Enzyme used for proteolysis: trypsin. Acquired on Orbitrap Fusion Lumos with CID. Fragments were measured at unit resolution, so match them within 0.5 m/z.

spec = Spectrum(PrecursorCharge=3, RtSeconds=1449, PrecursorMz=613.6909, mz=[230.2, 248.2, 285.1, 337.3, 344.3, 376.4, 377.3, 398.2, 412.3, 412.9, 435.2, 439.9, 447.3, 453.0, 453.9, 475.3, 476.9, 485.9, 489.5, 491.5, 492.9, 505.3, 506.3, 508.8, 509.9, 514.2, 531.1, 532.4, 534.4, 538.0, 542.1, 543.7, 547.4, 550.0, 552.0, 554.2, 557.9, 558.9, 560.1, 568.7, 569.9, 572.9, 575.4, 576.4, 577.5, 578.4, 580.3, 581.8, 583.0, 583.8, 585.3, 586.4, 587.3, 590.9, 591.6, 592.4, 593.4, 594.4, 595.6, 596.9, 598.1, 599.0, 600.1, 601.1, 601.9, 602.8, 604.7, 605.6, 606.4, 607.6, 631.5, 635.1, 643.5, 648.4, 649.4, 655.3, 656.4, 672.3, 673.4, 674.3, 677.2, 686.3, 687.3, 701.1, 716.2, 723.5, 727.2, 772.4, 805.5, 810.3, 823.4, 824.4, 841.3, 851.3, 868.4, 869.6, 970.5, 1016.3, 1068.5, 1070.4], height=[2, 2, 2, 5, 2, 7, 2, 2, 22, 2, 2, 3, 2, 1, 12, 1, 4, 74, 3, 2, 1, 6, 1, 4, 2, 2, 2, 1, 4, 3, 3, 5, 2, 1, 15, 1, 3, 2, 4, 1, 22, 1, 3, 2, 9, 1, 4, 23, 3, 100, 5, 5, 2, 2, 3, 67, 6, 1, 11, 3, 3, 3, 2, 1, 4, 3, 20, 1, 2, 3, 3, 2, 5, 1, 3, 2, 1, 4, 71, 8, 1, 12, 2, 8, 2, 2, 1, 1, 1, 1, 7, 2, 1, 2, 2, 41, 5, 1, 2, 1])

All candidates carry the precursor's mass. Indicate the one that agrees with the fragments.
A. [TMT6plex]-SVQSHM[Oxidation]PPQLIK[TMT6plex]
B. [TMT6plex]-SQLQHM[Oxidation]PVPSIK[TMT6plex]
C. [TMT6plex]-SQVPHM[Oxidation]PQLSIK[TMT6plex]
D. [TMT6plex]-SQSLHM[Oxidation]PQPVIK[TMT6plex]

Answer: B
b and y ions matched: 7 for A, 19 for B, 7 for C and 6 for D.

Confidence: confident
Fragment assignments: 376.4 y1, 673.4 y4, 869.6 y6, 508.8 y7++, 577.5 y8++, 686.3 b4, 823.4 b5, 412.3 b5++, 970.5 b6, 485.9 b6++, 534.4 b7++, 583.8 b8++, 377.3 y1 M+1, 674.3 y4 M+1, 687.3 b4 M+1, 824.4 b5 M+1